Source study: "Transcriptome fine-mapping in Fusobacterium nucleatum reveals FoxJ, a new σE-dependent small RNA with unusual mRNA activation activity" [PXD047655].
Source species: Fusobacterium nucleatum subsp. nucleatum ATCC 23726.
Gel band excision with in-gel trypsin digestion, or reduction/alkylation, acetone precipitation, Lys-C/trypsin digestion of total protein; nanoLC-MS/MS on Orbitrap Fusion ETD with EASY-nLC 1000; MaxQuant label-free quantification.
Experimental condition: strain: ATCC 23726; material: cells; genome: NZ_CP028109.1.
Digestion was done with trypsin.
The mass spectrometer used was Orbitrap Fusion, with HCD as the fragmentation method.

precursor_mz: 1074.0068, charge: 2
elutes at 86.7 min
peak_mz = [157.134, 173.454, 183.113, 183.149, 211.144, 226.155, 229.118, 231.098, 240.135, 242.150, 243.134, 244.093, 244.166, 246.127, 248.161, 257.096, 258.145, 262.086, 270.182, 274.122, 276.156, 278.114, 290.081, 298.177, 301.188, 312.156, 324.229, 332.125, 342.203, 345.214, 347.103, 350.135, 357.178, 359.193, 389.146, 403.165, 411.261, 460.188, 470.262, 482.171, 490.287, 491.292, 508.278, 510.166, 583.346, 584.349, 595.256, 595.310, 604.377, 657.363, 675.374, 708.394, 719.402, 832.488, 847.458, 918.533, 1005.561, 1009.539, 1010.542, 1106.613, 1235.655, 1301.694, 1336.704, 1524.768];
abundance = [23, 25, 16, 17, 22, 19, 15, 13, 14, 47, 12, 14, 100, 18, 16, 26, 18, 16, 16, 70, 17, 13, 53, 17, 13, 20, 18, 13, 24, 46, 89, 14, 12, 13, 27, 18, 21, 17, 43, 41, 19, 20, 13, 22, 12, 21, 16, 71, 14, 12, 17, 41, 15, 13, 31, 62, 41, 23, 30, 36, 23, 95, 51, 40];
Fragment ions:
y2	244.166
y3	345.214
y4	508.278
y5	595.310
y6	708.394
y8	918.533
y9	1005.561
y10	1106.613
y11	1235.655
y12	1336.704
y14	1524.768
b2	274.122
b3	403.165
b4	460.188
y2-H2O	226.155
a2	246.127
int GYG	278.114
int SPI	298.177
int PII	324.229
int EGY-H2O	332.125
int C[+57.0215]EG	347.103
int EGY	350.135
int SPII	411.261
int C[+57.0215]EGY	510.166
int PIISYT	675.374
Sequence: IC[+57.0215]EGYGMTETSPIISYTPK
P(correct): 0.99
Modifications: carbamidomethylation on C2
Precursor mass error: +1.3 ppm
Matched intensity: 50%
Cleavages seen: 14 of 18
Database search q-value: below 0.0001
Organism: Fusobacterium nucleatum
Observed mass: 2145.999 Da
Stretches of unproven order: I1-C2, G6-M7, P12-I13, P18-K19